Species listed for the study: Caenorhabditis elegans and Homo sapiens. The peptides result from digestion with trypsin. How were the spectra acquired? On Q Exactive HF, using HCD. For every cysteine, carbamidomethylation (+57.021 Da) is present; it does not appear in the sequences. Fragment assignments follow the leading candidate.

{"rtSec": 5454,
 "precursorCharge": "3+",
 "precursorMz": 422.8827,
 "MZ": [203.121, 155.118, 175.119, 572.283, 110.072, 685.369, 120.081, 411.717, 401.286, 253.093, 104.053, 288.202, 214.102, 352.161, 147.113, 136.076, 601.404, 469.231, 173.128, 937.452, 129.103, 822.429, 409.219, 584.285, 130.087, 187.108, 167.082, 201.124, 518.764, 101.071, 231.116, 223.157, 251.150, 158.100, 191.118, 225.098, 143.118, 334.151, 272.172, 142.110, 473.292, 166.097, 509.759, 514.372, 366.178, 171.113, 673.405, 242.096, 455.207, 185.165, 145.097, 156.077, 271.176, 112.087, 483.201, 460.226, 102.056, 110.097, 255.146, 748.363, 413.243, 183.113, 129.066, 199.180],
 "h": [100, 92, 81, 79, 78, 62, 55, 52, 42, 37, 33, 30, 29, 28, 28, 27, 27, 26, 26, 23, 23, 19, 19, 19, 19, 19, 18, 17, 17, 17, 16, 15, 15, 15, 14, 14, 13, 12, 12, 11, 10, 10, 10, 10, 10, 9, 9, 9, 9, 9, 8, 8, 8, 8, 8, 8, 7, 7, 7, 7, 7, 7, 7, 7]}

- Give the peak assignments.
  175.12 -> y1 | 409.22 -> y3 | 572.28 -> y4 | 685.37 -> y5 | 822.43 -> y6 | 411.72 -> y6(2+) | 937.45 -> y7 | 469.23 -> y7(2+) | 518.76 -> y8(2+) | 584.29 -> y9(2+) | 231.12 -> b2 | 460.23 -> y7-H2O(2+) | 509.76 -> y8-H2O(2+) | 203.12 -> a2 | 223.16 -> int. HL-CO | 225.10 -> int. DH-CO | 251.15 -> int. HL | 253.09 -> int. DH | 352.16 -> int. VDH | 366.18 -> int. DHL | 483.20 -> int. MVDH | 104.05 -> imm(M) | 110.07 -> imm(H) | 112.09 -> imm(R-NH3) | 120.08 -> imm(F) | 136.08 -> imm(Y)

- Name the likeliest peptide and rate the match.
    VMVDHLYSFR (prob. 99%)

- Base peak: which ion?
  m/z 203.121 is labelled a2, which refers to the first 2 residues (VM), charge 1+, minus CO.